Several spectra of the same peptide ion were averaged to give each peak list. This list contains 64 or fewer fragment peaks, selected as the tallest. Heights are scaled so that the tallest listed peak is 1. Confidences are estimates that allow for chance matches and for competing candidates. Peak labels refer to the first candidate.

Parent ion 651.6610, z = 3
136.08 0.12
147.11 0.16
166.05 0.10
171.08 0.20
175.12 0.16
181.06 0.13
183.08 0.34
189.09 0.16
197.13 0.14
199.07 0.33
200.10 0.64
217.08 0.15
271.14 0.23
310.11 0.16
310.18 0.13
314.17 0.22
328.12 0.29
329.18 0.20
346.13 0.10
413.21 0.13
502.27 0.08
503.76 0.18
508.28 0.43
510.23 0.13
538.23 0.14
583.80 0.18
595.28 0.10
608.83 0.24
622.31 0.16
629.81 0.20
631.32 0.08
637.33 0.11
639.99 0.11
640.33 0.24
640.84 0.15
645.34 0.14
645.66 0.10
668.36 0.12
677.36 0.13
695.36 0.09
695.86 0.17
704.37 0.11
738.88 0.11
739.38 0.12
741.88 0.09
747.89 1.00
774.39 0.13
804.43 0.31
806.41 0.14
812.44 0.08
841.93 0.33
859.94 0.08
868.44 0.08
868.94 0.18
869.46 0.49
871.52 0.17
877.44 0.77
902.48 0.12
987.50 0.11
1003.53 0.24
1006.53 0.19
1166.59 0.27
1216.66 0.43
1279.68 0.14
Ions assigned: y1 +R 175.12, y8 812.44, y9 +G 869.46, y10 +H 1006.53, y10++ 503.76, y12 +PL 1216.66, y12++ 608.83, y13++ +H 677.36, y14++ +E 741.88, y15++ +E 806.41, y16++ +A 841.93, y17++ +A 877.44, b2 +AQ 200.10, b3 +A 271.14, y13-H2O++ 668.36, y17-H2O++ 868.44, b2-NH3 183.08, precursor-H2O+++ 645.66, int. GTGI 329.18
Shortlist:
1. AQAAEEHPLHGGTGIAHTR (confidence 99%)
Modified residues: none
Elemental formula: C82H129N29O27
Calculated mass: 1951.9613 Da
Bonds covered: 10 of 18
Stretches of unproven order: A1-Q2, P8-L9, G12-T18

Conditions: The sample derives from Escherichia coli. Fragmentation mode: HCD.